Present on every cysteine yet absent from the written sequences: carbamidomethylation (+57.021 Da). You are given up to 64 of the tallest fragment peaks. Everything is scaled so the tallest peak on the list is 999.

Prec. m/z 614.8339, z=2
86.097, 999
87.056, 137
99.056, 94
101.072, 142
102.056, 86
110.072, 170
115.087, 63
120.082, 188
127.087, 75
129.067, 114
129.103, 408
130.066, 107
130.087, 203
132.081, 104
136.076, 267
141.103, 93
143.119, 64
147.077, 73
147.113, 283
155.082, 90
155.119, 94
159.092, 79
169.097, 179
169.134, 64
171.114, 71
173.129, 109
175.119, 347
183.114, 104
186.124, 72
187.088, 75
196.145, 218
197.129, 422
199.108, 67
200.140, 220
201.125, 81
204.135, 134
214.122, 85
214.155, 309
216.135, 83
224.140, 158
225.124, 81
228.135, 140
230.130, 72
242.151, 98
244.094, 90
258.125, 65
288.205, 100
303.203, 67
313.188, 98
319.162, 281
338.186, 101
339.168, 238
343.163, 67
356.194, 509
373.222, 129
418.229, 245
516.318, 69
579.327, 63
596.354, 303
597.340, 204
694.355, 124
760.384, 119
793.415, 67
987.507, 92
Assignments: 147.113 (y1 +K), 319.162 (y3 +GD), 418.229 (y4 +V), 760.384 (y7 +ENV), 987.507 (y9 +NL), 242.151 (b2 +QL), 356.194 (b3 +N), 129.103 (y1-H2O), 130.087 (y1-NH3), 224.140 (b2-H2O), 225.124 (b2-NH3), 338.186 (b3-H2O), 339.168 (b3-NH3), 694.355 (b6-H2O), 793.415 (b7-H2O), 101.072 (a1), 214.155 (a2), 313.188 (internal-NVV), 343.163 (internal-ENV), 86.097 (imm. L/I), 87.056 (imm. N), 102.056 (imm. E)
Plausible peptides: {"QLNLENVVGDK": "98%"}
Chemical formula: C52H89N15O19 | Calculated mass: 1227.6459 Da | Precursor error: +6.0 ppm | Share of listed intensity explained: 48% | Cleavages seen: 6 of 10 | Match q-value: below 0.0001 | Taxon: Homo sapiens | Residues the ladder does not order: Q1-L2, E5-V7, G9-D10

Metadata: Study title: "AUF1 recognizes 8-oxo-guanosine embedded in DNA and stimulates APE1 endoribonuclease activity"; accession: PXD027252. Taxonomy: Homo sapiens. Enzyme used for proteolysis: trypsin. Mass spectrometer: Q Exactive. Fragmentation method: HCD.